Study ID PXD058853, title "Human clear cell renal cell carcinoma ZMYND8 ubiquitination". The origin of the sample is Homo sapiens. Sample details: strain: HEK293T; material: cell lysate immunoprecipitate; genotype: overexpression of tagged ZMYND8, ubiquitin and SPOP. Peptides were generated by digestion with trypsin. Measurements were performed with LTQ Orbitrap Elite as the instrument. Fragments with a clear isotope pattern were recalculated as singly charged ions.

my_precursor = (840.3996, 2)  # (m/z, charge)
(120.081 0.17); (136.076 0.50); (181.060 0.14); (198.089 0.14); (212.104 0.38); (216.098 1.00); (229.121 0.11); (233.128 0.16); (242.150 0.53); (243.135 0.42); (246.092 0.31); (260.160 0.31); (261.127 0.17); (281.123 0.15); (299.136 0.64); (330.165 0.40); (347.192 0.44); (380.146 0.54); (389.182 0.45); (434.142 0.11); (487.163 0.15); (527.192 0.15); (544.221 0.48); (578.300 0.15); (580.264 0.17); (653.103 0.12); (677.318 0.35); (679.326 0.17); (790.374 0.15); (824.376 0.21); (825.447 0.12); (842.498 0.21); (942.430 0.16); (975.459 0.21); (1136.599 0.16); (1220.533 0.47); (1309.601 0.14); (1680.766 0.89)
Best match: MNPNSPSITYDISQL, probability 0.90
PTMs: none | Formula: C72H114N18O26S | Precursor mass error: -1.5 ppm | Intensity explained: 54% | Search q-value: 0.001 | Cleavage: one end was not made by the enzyme
Peak labels: Imm-Y (136.08), y2-H2O (242.15), y2-NH3 (243.14), b2 (246.09), y2 (260.16), internal PNS-H2O (281.12), internal PNS (299.14), y3-NH3 (330.17), y3 (347.19), internal TYD (380.15), b5-NH3 (527.19), b5 (544.22), internal PSITYD (677.32), b8-NH3 (824.38), b9 (942.43), y10 (1136.60), b11 (1220.53)